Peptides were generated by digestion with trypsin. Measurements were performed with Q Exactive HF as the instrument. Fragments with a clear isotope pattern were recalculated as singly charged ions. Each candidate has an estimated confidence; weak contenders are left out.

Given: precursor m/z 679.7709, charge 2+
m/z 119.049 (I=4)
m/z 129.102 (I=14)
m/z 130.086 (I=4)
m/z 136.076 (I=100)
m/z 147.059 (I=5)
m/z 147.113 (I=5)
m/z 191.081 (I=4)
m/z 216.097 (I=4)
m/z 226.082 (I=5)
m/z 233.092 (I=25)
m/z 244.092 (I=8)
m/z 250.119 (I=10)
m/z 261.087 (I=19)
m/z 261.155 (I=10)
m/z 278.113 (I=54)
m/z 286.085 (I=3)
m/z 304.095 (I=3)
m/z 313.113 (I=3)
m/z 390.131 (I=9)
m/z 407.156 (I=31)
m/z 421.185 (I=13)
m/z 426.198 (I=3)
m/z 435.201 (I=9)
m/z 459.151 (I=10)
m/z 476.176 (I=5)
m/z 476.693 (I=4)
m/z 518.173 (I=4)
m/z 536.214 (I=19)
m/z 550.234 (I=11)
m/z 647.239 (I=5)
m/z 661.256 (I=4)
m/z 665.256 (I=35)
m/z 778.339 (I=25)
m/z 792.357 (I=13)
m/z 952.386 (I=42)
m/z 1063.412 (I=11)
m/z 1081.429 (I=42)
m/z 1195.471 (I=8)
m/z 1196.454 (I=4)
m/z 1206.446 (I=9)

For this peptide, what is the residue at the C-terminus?
Lysine, symbol K.

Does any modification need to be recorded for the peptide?
Yes. Modification entry: propionamide on C4 and carbamidomethylation on C8.

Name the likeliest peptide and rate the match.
{"YNEC[Propionamide]IEDC[Carbamidomethyl]NK": 0.90}

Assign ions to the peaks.
- 147.113: y1
- 261.155: y2
- 421.185: y3
- 536.214: y4
- 665.256: y5
- 778.339: y6
- 952.386: y7
- 476.693: y7^2
- 1081.429: y8
- 1195.471: y9
- 278.113: b2
- 407.156: b3
- 129.102: y1-H2O
- 130.086: y1-NH3
- 647.239: y5-H2O
- 1063.412: y8-H2O
- 261.087: b2-NH3
- 390.131: b3-NH3
- 250.119: a2
- 216.097: NE-CO internal
- 226.082: NE-H2O internal
- 244.092: NE internal
- 286.085: EC[Propionamide]-H2O internal
- 304.095: EC[Propionamide] internal
- 136.076: imm(Y)

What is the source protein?
Hsp70-Hsp90 organizing protein 1 (HOP1, Q9LNB6), residues 294 to 303; number of other genes with the same peptide: 1.

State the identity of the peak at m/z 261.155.
That's y2 at m/z 261.155, in other words the last 2 residues (NK), charge 1+.

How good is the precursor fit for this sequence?
Referenced to the computed m/z of 679.7712, the error is -0.4 ppm.

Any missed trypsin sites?
No.